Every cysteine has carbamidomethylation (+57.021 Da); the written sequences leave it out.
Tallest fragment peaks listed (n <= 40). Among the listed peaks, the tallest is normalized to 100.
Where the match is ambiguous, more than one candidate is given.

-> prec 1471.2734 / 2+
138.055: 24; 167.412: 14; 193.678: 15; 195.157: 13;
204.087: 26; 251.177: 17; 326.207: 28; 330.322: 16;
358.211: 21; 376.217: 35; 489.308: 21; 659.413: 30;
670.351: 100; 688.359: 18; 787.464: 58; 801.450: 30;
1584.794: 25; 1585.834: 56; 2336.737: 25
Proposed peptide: (+42.01)-LLGFGSALLDNVDPNPENFVGAGIIQTK (confidence 0.40)
Measured neutral mass: 2940.532 Da
Ions assigned:
m/z 251.177: b2-H2O+
m/z 326.207: b3+
m/z 358.211: y3-H2O+
m/z 376.217: y3+
m/z 489.308: y4+
m/z 659.413: y6+
m/z 670.351: b7-H2O+
m/z 688.359: b7+
m/z 787.464: y8+
m/z 801.450: b8+

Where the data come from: Sample species: Homo sapiens. Proteolysis: trypsin. The peptides were measured on Q Exactive HF.